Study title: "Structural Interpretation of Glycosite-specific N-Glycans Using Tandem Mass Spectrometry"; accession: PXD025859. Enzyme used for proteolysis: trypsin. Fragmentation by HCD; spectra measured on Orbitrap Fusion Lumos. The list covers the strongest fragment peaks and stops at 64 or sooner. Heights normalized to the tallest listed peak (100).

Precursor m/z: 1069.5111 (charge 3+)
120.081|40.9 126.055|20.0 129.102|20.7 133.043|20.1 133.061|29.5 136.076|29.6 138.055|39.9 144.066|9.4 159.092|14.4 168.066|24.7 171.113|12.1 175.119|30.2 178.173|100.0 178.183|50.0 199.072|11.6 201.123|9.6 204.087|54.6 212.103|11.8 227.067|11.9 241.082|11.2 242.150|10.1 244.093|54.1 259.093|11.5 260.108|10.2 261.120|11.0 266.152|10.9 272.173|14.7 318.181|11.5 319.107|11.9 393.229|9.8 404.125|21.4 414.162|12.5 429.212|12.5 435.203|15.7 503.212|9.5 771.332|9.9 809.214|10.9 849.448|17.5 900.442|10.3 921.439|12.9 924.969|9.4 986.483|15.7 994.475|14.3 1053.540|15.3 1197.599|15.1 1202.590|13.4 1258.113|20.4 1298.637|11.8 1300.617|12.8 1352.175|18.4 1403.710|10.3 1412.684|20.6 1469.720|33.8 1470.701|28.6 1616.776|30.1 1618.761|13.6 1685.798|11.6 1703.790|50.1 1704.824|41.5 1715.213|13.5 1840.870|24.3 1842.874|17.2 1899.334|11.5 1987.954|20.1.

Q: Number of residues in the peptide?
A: Residues: 30.

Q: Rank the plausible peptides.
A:
1. DQC[Carbamidomethyl]TGLQGFLVFHSFGGGTGSGFTSLLMER, 0.99

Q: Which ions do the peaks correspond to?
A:
244.093	b2
1703.790	y17
120.081	immonium F
1469.720	y15
175.119	y1
1616.776	y16
1840.870	y18
404.125	b3
1412.684	y14
1258.113	y24-NH3²⁺
133.043	immonium C(cam)
1987.954	y19
849.448	y7
435.203	y3
1053.540	y9
1197.599	y11
994.475	y19²⁺
1202.590	y23²⁺
227.067	b2-NH3
319.107	C[Carbamidomethyl]TG internal
1298.637	y12
1685.798	y17-H2O
318.181	GFL internal

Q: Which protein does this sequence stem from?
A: Tubulin alpha-1A chain (TUBA1A, P02552, Gallus gallus), residues 127 to 156; the same sequence is also encoded elsewhere (other genes: 14).

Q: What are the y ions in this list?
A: y1, y3, y7, y9, y11, y12, y14, y15, y16, y17, y18, y19 and y23.

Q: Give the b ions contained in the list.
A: b2 and b3.